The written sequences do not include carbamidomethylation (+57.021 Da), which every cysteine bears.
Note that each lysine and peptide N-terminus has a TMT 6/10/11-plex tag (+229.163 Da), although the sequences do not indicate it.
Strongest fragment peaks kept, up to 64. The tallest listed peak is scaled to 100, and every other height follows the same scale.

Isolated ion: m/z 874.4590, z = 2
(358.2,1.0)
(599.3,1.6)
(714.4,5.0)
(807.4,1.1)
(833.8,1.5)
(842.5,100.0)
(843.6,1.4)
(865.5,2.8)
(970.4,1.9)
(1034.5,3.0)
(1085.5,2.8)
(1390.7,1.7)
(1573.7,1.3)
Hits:
1. QLQDELEM(ox)LVER [probable, 90%]
PTMs: oxidation on M8
Calculated mass: 1746.9025 Da
Mass error: +0.5 ppm
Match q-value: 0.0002
Residues the ladder does not order: L2-Q3, E5-E7, M8-E11
Peak labels:
* 358.2 = b1
* 599.3 = b3
* 714.4 = b4
* 865.5 = precursor-18(2+)
* 1034.5 = y8
* 1085.5 = b7
* 1573.7 = b11

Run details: organism=Homo sapiens. The sample: run type: fraction series; strain: Jurkat; material: cells; health: T-cell acute lymphoblastic leukemia cell line; time: 4 hours; tmt channels: vehicle (DMSO) x3, ALV1 1 µM, ALV2 1 µM; fraction: 1. Proteins were cut into peptides with trypsin. Data were collected with CID fragmentation on Orbitrap Fusion Lumos. The fragment scans are low resolution (about ±0.5 m/z).